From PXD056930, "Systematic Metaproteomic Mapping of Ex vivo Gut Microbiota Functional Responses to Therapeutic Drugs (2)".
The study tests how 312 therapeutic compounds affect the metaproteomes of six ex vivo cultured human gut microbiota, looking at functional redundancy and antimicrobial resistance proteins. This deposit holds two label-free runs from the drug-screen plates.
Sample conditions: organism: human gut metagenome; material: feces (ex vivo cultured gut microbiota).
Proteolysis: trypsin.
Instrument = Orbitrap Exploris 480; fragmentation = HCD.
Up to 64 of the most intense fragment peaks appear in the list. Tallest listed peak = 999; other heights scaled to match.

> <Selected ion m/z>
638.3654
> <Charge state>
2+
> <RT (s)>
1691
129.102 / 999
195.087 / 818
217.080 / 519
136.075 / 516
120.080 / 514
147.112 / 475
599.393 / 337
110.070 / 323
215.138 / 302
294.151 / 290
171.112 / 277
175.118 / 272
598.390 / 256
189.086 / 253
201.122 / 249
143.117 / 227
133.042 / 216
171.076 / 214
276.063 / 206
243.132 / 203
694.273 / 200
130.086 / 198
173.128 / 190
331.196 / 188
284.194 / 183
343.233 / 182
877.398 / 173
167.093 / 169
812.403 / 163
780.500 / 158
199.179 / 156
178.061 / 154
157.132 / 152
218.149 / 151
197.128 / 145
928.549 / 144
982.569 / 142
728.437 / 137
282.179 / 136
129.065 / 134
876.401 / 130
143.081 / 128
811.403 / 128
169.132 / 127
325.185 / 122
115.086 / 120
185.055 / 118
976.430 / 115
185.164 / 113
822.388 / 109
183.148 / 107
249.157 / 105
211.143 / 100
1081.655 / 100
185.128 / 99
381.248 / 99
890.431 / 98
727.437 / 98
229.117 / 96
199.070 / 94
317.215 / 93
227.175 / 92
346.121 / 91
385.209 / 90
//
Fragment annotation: 129.102 is y1-H2O | 195.087 is b2 | 147.112 is y1 | 110.070 is immonium H | 294.151 is b3 | 130.086 is y1-NH3 | 343.233 is y3 | 167.093 is a2 | 780.500 is y7 | 982.569 is y9 | 325.185 is internal PVQ | 1081.655 is y10
ID: GHVMAPVQLPVK [0.90]
Mods: none; Intensity explained: 30%; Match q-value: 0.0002; Measured neutral mass: 1274.716 Da; Order not shown by the fragments: G1-H2, M4-A5, P6-L9, P10-V11